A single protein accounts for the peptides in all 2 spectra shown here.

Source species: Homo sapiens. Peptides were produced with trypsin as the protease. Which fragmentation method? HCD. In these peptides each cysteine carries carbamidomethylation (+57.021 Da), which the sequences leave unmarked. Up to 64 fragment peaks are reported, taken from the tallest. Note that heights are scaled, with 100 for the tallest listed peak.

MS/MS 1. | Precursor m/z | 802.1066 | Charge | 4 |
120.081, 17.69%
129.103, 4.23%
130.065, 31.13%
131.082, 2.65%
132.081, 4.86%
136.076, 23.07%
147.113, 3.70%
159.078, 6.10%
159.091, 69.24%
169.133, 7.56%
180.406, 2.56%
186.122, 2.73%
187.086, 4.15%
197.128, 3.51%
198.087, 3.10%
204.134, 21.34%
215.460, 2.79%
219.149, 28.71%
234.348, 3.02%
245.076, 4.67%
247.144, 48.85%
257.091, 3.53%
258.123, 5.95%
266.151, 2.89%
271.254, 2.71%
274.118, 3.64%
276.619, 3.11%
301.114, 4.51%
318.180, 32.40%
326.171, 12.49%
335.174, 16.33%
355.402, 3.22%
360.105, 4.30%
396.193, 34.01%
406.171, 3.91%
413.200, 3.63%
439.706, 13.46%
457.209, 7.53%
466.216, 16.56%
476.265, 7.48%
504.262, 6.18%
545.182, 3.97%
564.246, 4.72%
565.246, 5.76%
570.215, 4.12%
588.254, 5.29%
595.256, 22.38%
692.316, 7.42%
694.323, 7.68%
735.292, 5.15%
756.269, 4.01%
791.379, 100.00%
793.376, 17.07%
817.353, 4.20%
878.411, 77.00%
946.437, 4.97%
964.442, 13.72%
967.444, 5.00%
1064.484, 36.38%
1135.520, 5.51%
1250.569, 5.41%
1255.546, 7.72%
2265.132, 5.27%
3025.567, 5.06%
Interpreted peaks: y1 at 147.113 | y2 at 204.134 | y3 at 335.174 | y4 at 466.216 | y5 at 595.256 | y6 at 694.323 | y7 at 791.379 | y7 2+ at 396.193 | y8 at 878.411 | y8 2+ at 439.706 | y9 at 1064.484 | y10 at 1135.520 | y11 at 1250.569 | b2 at 247.144 | b3 at 318.180 | b4 at 504.262 | b6 at 692.316 | b9 at 964.442 | b11 at 1255.546 | y1-H2O at 129.103 | y2-H2O at 186.122 | b9-H2O at 946.437 | a2 at 219.149 | a4 at 476.265 | int. GT-CO at 131.082 | int. GT at 159.078 | int. PV-CO at 169.133 | int. PV at 197.128 | int. DE at 245.076 | int. AW at 258.123 | int. WS at 274.118 | int. GQD at 301.114 | int. PVE at 326.171 | int. DED at 360.105 | int. NYQ at 406.171 | int. SPVE at 413.200 | int. PVEM at 457.209 | int. PVEMM at 588.254 | imm(F) at 120.081 | imm(Y) at 136.076 | imm(W) at 159.091
Top candidate: VFAWGMGTNYQLGTGQDEDAWSPVEMMGK (prob. 99%)

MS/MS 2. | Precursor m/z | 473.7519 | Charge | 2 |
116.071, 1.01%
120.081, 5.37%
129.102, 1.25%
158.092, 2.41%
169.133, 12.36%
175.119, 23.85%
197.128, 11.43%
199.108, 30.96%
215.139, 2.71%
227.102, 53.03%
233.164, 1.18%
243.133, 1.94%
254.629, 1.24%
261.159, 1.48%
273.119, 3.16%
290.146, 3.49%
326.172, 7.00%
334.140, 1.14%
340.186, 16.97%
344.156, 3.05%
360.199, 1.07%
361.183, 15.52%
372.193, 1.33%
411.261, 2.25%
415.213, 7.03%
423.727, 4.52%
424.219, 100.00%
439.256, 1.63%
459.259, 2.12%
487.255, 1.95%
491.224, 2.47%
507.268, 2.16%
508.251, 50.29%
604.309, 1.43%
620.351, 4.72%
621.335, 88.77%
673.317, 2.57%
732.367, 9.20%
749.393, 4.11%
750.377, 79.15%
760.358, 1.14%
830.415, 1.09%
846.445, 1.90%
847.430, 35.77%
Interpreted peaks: y1 at 175.119 | y2 at 290.146 | y3 at 361.183 | y4 at 508.251 | y4 2+ at 254.629 | y5 at 621.335 | y6 at 750.377 | y7 at 847.430 | y7 2+ at 424.219 | b2 at 197.128 | b3 at 326.172 | b4 at 439.256 | y1-NH3 at 158.092 | y2-NH3 at 273.119 | y3-NH3 at 344.156 | y4-NH3 at 491.224 | y5-NH3 at 604.309 | y6-H2O at 732.367 | y7-H2O 2+ at 415.213 | a2 at 169.133 | a4 at 411.261 | int. PE-CO at 199.108 | int. EL-CO at 215.139 | int. PE at 227.102 | int. LF-CO at 233.164 | int. EL at 243.133 | int. LF at 261.159 | int. FAN[Deamidated] at 334.140 | int. PEL at 340.186 | int. PELF at 487.255 | int. PELFAN[Deamidated] at 673.317 | imm(F) at 120.081
Top candidate: VPELFAN[Deamidated]R (prob. 99%)

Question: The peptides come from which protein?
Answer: Regulator of chromosome condensation (RCC1, P18754).

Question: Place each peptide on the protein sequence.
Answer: VPELFANR (207-214), VFAWGMGTNYQLGTGQDEDAWSPVEMMGK (366-394).

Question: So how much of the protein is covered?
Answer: In residues: 37 of 421, or 9%.